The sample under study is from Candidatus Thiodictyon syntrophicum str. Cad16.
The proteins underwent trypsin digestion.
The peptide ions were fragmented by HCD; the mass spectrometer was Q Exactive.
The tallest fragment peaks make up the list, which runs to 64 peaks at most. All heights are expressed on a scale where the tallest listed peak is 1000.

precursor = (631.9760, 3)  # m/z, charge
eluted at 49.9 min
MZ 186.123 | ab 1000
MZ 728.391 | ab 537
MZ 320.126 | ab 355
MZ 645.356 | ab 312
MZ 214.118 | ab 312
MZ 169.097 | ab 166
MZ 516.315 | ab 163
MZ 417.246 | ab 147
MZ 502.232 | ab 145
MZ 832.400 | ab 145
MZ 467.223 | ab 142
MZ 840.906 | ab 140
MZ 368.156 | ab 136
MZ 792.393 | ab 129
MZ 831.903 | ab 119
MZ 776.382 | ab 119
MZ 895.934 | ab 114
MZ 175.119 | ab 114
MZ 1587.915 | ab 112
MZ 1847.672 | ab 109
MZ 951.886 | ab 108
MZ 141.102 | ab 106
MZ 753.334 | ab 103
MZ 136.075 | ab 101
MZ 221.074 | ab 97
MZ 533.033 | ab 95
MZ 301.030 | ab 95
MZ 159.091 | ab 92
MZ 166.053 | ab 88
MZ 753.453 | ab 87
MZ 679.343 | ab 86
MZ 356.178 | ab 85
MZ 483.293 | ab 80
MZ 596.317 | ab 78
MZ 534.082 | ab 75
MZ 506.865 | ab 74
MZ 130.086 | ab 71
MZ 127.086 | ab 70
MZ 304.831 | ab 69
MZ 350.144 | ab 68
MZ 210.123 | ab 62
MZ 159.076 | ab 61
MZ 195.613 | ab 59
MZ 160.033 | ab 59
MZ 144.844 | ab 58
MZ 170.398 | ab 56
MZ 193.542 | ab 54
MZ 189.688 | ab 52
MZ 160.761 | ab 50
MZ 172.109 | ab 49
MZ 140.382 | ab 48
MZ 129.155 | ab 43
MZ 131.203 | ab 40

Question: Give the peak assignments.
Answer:
175.119 → y1+
417.246 → y3+
516.315 → y4+
645.356 → y5+
792.393 → y6+
776.382 → y13++
840.906 → y14++
214.118 → b2+
502.232 → b9++
728.391 → y6-CH4SO+
831.903 → y14-H2O++
186.123 → a2+
350.144 → internal ETH-H2O
368.156 → internal ETH
467.223 → internal VETH
832.400 → y14-H2O++ iso1

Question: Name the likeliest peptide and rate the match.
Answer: NVETHVHDAVM[+15.9949]EVIER
Probability: 0.99
Next best: none in contention

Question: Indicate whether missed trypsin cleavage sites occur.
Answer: No.

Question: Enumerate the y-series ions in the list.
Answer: y1, y3, y4, y5, y6, y13 and y14.

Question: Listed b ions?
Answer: b2 and b9.